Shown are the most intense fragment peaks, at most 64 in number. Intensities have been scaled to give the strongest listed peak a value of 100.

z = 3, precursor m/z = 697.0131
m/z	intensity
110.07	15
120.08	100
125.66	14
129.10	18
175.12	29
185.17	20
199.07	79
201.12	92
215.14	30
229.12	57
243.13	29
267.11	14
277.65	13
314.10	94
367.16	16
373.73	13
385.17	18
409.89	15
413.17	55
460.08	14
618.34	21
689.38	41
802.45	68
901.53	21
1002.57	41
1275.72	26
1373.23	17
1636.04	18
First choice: TN[Ammonia-loss]DVAGDGTTTATVLAQAMIR - likely, 75%
Measured neutral mass: 2088.017 Da
Fragment matches:
y1: 175.12
b2: 199.07
TV internal: 201.12
b3: 314.10
a4: 385.17
b4: 413.17
y5: 618.34
y6: 689.38
y7: 802.45
y8: 901.53
y9: 1002.57
y12: 1275.72

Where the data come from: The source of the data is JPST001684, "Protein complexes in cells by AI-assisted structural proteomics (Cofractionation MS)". Sample organism: Bacillus subtilis subsp. subtilis str. 168. Enzyme used for proteolysis: trypsin. Spectra from Q Exactive.